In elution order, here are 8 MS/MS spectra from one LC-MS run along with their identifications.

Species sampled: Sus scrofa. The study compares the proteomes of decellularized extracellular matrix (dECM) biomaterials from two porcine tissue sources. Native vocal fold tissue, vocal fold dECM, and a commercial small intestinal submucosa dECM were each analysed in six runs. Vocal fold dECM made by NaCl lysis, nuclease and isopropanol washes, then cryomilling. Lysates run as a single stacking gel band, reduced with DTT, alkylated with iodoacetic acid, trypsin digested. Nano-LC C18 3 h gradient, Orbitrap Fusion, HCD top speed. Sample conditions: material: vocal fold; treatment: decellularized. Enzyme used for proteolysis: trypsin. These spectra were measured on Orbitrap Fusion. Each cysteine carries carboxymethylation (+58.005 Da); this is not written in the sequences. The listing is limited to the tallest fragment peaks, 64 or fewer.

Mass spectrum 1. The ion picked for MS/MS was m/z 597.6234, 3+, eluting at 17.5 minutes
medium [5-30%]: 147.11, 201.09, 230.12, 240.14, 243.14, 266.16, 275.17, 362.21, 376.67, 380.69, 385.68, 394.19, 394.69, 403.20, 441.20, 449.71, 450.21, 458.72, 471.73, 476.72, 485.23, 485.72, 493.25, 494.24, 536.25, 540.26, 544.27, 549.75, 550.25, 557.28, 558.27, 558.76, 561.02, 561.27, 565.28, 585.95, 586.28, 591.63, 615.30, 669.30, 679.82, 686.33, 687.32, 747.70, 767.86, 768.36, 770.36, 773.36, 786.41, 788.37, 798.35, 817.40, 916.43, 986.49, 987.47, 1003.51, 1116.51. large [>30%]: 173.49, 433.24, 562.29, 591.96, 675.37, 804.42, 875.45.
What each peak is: y1 147.11 | AE internal 201.09 | TQ internal 230.12 | EL internal 243.14 | b2 266.16 | y2 275.17 | y3 362.21 | b6-H2O(2+) 385.68 | y7-NH3(2+) 394.19 | b6(2+) 394.69 | y4 433.24 | b7-H2O(2+) 449.71 | b7-NH3(2+) 450.21 | b7(2+) 458.72 | b8-H2O(2+) 485.23 | b8-NH3(2+) 485.72 | y9-H2O(2+) 493.25 | b8(2+) 494.24 | b4-H2O 540.26 | y5-H2O 544.27 | b9-H2O(2+) 549.75 | b9-H2O(2+)+i 550.25 | b4 558.27 | b9(2+) 558.76 | y5 562.29 | prec-H2O(3+) 591.63 | prec-NH3(3+) 591.96 | b10(2+) 615.30 | b5-H2O 669.30 | y6 675.37 | b11(2+) 679.82 | b5 687.32 | b6-H2O 770.36 | y7-H2O 786.41 | b6 788.37 | y7 804.42 | y8 875.45 | b7 916.43 | y9-NH3 986.49 | y9 1003.51 | b9 1116.51
Leading candidate: HKYEETQAELEASQK [0.99]

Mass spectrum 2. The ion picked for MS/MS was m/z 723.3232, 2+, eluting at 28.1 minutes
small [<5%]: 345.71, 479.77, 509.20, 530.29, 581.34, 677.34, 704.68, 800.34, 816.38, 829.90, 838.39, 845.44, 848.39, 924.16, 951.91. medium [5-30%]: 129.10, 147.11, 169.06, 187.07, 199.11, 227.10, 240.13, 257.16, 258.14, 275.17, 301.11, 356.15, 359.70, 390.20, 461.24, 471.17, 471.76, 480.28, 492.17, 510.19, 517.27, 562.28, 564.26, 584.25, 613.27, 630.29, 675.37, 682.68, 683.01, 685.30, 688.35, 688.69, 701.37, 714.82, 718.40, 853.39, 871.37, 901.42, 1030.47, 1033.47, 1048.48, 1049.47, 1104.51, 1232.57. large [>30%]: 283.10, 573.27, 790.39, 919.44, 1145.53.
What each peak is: y1-H2O 129.10 | y1 147.11 | b2-H2O 169.06 | b2 187.07 | PE-CO internal 199.11 | PE internal 227.10 | y2-H2O 257.16 | y2-NH3 258.14 | y2 275.17 | b3-H2O 283.10 | b3 301.11 | PEE internal 356.15 | y3 390.20 | y4 461.24 | PEED internal 471.17 | b5-H2O 509.20 | b5-NH3 510.19 | y5 562.28 | y10-H2O(2+) 564.26 | y10(2+) 573.27 | PEEDL internal 584.25 | y11(2+) 630.29 | y6 675.37 | PEEDLT internal 685.30 | y7 790.39 | y8-H2O 901.42 | y8 919.44 | y9-H2O 1030.47 | y9 1048.48 | y10 1145.53
Leading candidate: EGNPEEDLTADQK [0.99]

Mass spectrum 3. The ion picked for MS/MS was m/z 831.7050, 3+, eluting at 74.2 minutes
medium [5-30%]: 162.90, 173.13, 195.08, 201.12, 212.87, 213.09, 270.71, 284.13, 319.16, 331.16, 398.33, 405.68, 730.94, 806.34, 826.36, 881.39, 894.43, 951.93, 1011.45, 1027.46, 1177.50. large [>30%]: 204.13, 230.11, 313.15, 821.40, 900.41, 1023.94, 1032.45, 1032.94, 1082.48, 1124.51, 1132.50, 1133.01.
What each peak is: y2 204.13 | b2-NH3 213.09 | b2 230.11 | b3-H2O 313.15 | y3 319.16 | b3 331.16 | y7-H2O 881.39 | y15(2+) 894.43 | y16(2+) 951.93 | y17-NH3(2+) 1023.94 | y8 1027.46 | y17(2+) 1032.45 | y19(2+) 1132.50 | y19(2+)+i 1133.01
Leading candidate: TQTVCDFTNGELVQHQEWDGK [0.90]

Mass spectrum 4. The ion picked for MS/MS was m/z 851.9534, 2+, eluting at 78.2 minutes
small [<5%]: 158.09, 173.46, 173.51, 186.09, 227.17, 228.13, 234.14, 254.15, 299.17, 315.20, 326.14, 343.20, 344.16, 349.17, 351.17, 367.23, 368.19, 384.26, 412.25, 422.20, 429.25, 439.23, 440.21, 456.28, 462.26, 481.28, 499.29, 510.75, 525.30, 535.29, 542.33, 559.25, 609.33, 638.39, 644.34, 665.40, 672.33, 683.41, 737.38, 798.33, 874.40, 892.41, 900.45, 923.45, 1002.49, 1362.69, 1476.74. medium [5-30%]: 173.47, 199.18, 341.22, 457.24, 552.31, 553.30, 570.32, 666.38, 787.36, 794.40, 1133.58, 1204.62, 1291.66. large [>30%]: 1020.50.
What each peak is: NA-CO internal 158.09 | NA internal 186.09 | a2 199.18 | b2 227.17 | LN internal 228.13 | y2 234.14 | LNA internal 299.17 | b3 341.22 | ASAI internal 343.20 | NASA internal 344.16 | y3 349.17 | a4 384.26 | b4 412.25 | y4 462.26 | b5-H2O 481.28 | b5 499.29 | y9(2+) 510.75 | a6 542.33 | b6-H2O 552.31 | b6-NH3 553.30 | PEGQF internal 559.25 | b6 570.32 | y5 609.33 | b7-H2O 665.40 | b7-NH3 666.38 | PEGQFI internal 672.33 | b7 683.41 | y6 737.38 | y7 794.40 | y8 923.45 | y9-H2O 1002.49 | y9 1020.50 | y10 1133.58 | y11 1204.62 | y12 1291.66 | y13 1362.69 | y14 1476.74
Leading candidate: ILNASAIPEGQFIDSK [0.99]

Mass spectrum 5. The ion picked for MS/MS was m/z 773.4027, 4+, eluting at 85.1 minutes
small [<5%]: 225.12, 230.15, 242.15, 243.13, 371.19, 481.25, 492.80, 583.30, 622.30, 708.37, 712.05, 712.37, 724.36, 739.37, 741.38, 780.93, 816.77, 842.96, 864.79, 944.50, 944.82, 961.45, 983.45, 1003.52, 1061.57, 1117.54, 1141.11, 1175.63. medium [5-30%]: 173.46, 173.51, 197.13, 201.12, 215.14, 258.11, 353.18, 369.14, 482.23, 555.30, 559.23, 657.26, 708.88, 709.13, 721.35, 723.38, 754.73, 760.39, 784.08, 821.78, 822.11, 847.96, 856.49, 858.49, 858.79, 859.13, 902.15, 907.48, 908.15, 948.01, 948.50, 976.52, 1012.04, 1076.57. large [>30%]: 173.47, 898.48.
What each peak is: a2 215.14 | b2-H2O 225.12 | b2 243.13 | b3-H2O 353.18 | b3 371.19 | b4-H2O 482.23 | y9(2+) 492.80 | b6-H2O 723.38 | b6 741.38 | y21(3+) 784.08 | y22(3+) 821.78 | y22(3+)+i 822.11 | y8 856.49 | y16(2+) 898.48 | y24(3+) 907.48 | y17(2+) 948.01 | y18-NH3(2+) 1003.52 | y18(2+) 1012.04 | y21(2+) 1175.63
Leading candidate: ELQEQLAQQQVHVEMDVTKPDLTAALR [0.90]

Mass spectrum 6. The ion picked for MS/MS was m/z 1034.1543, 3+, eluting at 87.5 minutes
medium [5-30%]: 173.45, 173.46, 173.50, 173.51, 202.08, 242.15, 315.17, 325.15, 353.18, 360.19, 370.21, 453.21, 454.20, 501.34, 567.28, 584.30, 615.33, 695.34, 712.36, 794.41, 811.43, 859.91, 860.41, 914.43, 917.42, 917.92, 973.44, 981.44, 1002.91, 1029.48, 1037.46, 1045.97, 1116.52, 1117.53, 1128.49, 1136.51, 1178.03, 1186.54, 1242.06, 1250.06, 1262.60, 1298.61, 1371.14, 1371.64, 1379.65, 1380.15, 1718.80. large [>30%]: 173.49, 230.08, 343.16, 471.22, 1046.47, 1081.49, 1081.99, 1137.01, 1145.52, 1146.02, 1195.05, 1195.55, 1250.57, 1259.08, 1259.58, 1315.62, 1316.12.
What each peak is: a2 202.08 | b2 230.08 | LQ internal 242.15 | a3 315.17 | b3-H2O 325.15 | b3 343.16 | QLQ internal 370.21 | b4-H2O 453.21 | b4-NH3 454.20 | b4 471.22 | y4 501.34 | b5-NH3 567.28 | b5 584.30 | b6-NH3 695.34 | b6 712.36 | b7-NH3 794.41 | b7 811.43 | y14(2+) 859.91 | y14(2+)+i 860.41 | y15(2+) 917.42 | y15(2+)+i 917.92 | y16(2+) 981.44 | y17-NH3(2+) 1037.46 | y17(2+) 1045.97 | y17(2+)+i 1046.47 | y18(2+) 1081.49 | y18(2+)+i 1081.99 | y19-H2O(2+) 1136.51 | y19-NH3(2+) 1137.01 | y19(2+) 1145.52 | y19(2+)+i 1146.02 | y20-NH3(2+) 1186.54 | y20(2+) 1195.05 | y20(2+)+i 1195.55 | y21-NH3(2+) 1250.57 | y21(2+) 1259.08 | y21(2+)+i 1259.58 | y10 1262.60 | y22(2+) 1315.62 | y22(2+)+i 1316.12 | y23-NH3(2+) 1371.14 | y23-NH3(2+)+i 1371.64 | y23(2+) 1379.65 | y23(2+)+i 1380.15 | y14 1718.80
Leading candidate: NDLQLQVQAEQDNLNDAEERCDQLIK [0.99]

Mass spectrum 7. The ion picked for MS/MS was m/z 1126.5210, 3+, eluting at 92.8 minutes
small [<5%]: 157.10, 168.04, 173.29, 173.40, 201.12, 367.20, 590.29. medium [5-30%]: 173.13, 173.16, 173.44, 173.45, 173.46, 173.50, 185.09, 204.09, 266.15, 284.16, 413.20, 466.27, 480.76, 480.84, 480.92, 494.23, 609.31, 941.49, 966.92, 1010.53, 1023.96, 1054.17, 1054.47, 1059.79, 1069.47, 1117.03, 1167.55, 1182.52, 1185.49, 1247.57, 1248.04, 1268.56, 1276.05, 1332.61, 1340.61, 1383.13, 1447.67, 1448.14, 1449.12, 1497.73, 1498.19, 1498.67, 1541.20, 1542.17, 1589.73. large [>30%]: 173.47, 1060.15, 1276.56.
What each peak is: a2 173.13 | b2 201.12 | b4-H2O 367.20 | b5-H2O 466.27 | y4 494.23 | y17(2+) 966.92 | y9 1069.47 | b24-NH3(2+) 1247.57 | y23(2+) 1276.05 | y23(2+)+i 1276.56 | y24(2+) 1332.61 | y12 1340.61 | y25(2+) 1383.13
Leading candidate: SLPSVETLGCTSVICSDKTGTLTTNQMSVCK [0.90]

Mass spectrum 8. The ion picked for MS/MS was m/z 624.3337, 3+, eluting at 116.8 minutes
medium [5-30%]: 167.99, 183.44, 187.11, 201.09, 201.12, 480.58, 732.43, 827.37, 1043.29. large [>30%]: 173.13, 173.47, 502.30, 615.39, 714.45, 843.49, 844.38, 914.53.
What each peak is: a2 173.13 | AE internal 201.09 | b2 201.12 | y4 502.30 | y5 615.39 | y6 714.45 | y7 843.49 | b8 844.38 | y8 914.53
Leading candidate: SIQNDSQAIAEVLNQLK [0.90]